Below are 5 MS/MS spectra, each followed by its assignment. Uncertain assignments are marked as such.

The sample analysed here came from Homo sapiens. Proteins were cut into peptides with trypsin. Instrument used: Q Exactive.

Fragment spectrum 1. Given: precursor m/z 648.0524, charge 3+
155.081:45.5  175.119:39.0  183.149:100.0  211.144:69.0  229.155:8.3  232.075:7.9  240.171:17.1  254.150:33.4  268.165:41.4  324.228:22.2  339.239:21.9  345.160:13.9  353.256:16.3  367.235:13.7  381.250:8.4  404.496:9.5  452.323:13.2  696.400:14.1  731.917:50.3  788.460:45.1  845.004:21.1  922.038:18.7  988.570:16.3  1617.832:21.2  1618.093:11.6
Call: VGPLLAC(cam)IIGTQFRKLR
Conf.: high
Matched peaks:
* 175.119 = y1
* 254.150 = b3
* 268.165 = internal GPL
* 324.228 = internal PLL
* 339.239 = a4
* 345.160 = internal LAC(cam)
* 367.235 = b4
* 381.250 = internal GPLL
* 696.400 = y11^2
* 731.917 = y12^2
* 788.460 = y13^2
* 845.004 = y14^2
* 922.038 = y16^2
* 988.570 = y8-NH3

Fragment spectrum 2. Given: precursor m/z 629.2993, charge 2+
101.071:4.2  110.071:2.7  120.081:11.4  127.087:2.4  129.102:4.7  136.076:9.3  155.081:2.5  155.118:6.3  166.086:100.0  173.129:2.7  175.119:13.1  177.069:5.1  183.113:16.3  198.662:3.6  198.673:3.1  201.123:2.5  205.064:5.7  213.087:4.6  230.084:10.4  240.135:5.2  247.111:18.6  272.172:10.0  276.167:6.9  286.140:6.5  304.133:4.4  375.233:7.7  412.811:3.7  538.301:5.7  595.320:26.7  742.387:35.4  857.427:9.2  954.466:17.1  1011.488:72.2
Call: VM(ox)GPDFGYVTR
Conf.: very high
Matched peaks:
* 120.081 = F immonium
* 127.087 = internal GP-CO
* 136.076 = Y immonium
* 155.081 = internal GP
* 173.129 = internal VT-CO
* 175.119 = y1
* 177.069 = internal M(ox)G-CO
* 183.113 = b2-CH4SO
* 201.123 = internal VT
* 205.064 = internal M(ox)G
* 213.087 = internal PD
* 240.135 = b3-CH4SO
* 247.111 = b2
* 276.167 = y2
* 304.133 = b3
* 375.233 = y3
* 538.301 = y4
* 595.320 = y5
* 742.387 = y6
* 954.466 = y8
* 1011.488 = y9

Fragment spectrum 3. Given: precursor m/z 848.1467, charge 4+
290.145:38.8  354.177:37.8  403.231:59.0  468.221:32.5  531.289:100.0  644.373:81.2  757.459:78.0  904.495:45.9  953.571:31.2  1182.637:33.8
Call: QTFSISSM(ox)SENGYDPQQNLNDLM(ox)LLQLDR
Conf.: low
Matched peaks:
* 290.145 = y2
* 354.177 = internal PQQ
* 403.231 = y3
* 468.221 = internal PQQN
* 531.289 = y4
* 644.373 = y5
* 757.459 = y6
* 904.495 = y7

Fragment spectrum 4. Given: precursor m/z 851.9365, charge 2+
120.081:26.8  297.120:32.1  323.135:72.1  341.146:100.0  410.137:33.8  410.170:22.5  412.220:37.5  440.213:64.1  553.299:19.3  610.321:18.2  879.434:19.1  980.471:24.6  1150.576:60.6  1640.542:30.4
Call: (pyro)-QTQVLGLTQTC(cam)ETLK
Conf.: high
Matched peaks:
* 323.135 = b3-H2O
* 341.146 = b3
* 412.220 = a4
* 440.213 = b4
* 553.299 = b5
* 610.321 = b6
* 879.434 = y7
* 980.471 = y8
* 1150.576 = y10

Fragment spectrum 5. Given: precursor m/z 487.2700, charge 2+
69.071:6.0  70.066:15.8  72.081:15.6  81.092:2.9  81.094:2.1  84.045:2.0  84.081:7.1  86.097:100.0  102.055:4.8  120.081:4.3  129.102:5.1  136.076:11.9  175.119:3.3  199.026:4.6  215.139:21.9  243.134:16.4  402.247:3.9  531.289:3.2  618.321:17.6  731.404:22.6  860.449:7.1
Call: IEISELNR
Conf.: high
Matched peaks:
* 84.045 = E-H2O immonium
* 86.097 = L/I immonium
* 102.055 = E immonium
* 175.119 = y1
* 215.139 = a2
* 243.134 = b2
* 402.247 = y3
* 531.289 = y4
* 618.321 = y5
* 731.404 = y6
* 860.449 = y7